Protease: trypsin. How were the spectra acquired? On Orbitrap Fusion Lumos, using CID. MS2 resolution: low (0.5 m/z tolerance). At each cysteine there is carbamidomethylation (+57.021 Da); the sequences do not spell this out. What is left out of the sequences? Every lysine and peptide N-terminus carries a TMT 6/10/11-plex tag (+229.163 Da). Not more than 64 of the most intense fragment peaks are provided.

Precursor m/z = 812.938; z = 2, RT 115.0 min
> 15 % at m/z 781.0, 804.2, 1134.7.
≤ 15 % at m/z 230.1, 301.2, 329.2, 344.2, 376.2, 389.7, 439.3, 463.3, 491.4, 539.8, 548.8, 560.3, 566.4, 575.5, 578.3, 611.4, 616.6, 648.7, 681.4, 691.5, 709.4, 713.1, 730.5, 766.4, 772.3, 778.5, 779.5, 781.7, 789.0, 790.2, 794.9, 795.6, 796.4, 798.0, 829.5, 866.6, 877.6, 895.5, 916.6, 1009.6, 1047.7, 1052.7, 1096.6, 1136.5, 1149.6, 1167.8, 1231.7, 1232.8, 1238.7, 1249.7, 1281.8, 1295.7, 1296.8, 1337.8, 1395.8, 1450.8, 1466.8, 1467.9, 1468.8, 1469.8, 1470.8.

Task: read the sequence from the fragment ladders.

Neutral precursor mass: 1623.861 Da, from m/z 812.938 at charge 2+.

y ladder from the C-terminus, baseline water + proton = 19.018:
y(n) 730.5: +711.5 = residues not identified by this step
y(n) 829.5: +99.0 = V
y(n) 916.6: +87.1 = S
y(n) 1047.7: +131.1 = M
y(n) 1134.7: +87.0 = S
y(n) 1281.8: +147.1 = F
From the final y ion to the whole peptide (MH+): 343.1 = N with the terminal +229.16

b ladder, read from the N-terminal end, beginning with a proton (1.007):
b1 344.2: +343.2 = N with the terminal +229.16
b2 491.4: +147.2 = F
b3 578.3: +86.9 = S
b4 709.4: +131.1 = M
b5 796.4: +87.0 = S
b6 895.5: +99.1 = V
b7 1009.6: +114.1 = N
b8 1096.6: +87.0 = S
b9 1167.8: +71.2 = A
b10 1238.7: +70.9 = A
b11 1337.8: +99.1 = V
b12 1450.8: +113.0 = L/I
Last b ion to whole peptide (MH+, less water): 156.1 = R

The peptide comes out as NFSMSVNSAAVLR, calculated mass 1623.861 Da. The masses do not tell L from I, so that choice is not read from the ladders.

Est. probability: 99%
Ion assignments:
mz,ion
804.2,precursor-H2O^2
1134.7,y11
1281.8,y12
916.6,y9
1450.8,b12
578.3,b3
1337.8,b11
344.2,b1
1047.7,y10
796.4,b5
709.4,b4
491.4,b2
1238.7,b10
895.5,b6
730.5,y7
463.3,a2
829.5,y8
1009.6,b7
877.6,b6-H2O
1096.6,b8
1167.8,b9
681.4,a4
778.5,b5-H2O
1149.6,b9-H2O